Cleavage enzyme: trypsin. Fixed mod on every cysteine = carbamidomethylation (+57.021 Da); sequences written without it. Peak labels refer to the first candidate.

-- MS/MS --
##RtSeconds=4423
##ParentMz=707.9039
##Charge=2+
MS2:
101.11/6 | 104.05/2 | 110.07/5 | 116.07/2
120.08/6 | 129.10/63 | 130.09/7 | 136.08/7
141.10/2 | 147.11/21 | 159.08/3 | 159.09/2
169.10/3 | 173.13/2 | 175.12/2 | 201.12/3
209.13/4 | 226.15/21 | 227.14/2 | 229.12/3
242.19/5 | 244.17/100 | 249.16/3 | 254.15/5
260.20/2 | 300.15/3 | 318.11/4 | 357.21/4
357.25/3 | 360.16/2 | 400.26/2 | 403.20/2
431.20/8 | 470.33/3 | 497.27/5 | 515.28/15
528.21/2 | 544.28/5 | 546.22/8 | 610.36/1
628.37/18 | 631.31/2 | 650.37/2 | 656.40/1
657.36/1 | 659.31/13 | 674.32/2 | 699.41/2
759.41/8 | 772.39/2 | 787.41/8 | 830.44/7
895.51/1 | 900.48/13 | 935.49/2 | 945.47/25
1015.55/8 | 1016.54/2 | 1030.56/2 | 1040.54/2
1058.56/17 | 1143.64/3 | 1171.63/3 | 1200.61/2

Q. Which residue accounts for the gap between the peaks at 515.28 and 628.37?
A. It works out to 113.09, which fits leucine or isoleucine (L/I) (residue mass 113.08).

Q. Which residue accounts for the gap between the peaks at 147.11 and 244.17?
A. The observed gap, 97.06, agrees with the residue mass of proline (P), 97.05.

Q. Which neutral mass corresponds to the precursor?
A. 1413.793 Da. Working: subtract the proton mass 1.00728 from the m/z, then multiply by 2.

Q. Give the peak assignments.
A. Imm-K 101.11, Imm-M 104.05, y1-H2O+ 129.10, y1-NH3+ 130.09, y1+ 147.11, b2+ 159.08, int SL-CO 173.13, int SL 201.12, y2-H2O+ 226.15, y2-NH3+ 227.14, int DI 229.12, int LK 242.19, y2+ 244.17, b3-H2O+ 254.15, int ADL 300.15, int MAD 318.11, int LKD 357.21, y3+ 357.25, int DIM 360.16, b4+ 400.26, int DIMA 431.20, y4+ 470.33, b5-H2O+ 497.27, b5+ 515.28, b6-H2O+ 610.36, b6+ 628.37, y6+ 656.40, b7+ 759.41, b8+ 830.44, b9+ 945.47, y9+ 1015.55, a10+ 1030.56, b10-H2O+ 1040.54, b10+ 1058.56, y10+ 1143.64, b11+ 1171.63

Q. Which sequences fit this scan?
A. ASLKDIMADLIPK
Probability: 99%
Could also be: none close

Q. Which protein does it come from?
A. Citrate synthase (A0A3Q0KVH9), residues 32 to 44.

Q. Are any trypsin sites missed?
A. 1; cleavage was missed after K4.

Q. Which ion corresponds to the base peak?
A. The signal at m/z 244.17 corresponds to y2+, namely the last 2 residues (PK), charge 1+.